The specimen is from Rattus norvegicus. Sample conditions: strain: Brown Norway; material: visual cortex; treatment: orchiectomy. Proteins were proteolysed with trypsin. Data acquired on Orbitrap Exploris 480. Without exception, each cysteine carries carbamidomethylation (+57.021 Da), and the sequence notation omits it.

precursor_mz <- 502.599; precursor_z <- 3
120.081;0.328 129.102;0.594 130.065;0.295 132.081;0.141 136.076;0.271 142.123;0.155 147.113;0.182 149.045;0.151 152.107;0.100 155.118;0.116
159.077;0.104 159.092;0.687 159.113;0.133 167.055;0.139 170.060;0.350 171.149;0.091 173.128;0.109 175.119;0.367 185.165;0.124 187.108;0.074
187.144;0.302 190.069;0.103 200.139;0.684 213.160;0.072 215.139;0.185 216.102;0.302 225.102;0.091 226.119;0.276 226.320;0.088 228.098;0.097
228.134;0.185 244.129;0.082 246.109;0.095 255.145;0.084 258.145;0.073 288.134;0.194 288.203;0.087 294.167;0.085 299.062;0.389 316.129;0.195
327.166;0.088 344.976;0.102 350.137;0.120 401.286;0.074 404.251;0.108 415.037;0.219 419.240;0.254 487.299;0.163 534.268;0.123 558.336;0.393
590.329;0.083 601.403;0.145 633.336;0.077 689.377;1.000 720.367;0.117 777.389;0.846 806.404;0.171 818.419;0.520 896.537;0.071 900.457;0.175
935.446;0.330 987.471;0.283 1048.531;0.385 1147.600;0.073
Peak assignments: 129.102: y1-H2O | 147.113: y1 | 159.092: imm W | 187.144: a2 | 215.139: b2 | 258.145: y2-H2O | 404.251: y3 | 590.329: y4 | 806.404: y6 | 935.446: y7 | 1048.531: y8 | 1147.600: y9
Candidate: LTGSVLEDTWKEK
P(correct): 99%
Could also be: -
PTMs: none
Theoretical neutral mass: 1504.7773 Da
Stretches of unproven order: L1-T2, G3-S4, D8-T9, K11-E12
Likely interfering peptide: WEMAAQLR, charge 2, m/z 502.75; its peaks: 175.119: y1 | 288.203: y2 | 316.129: b2 | 487.299: y4 | 558.336: y5 | 689.377: y6 | 818.419: y7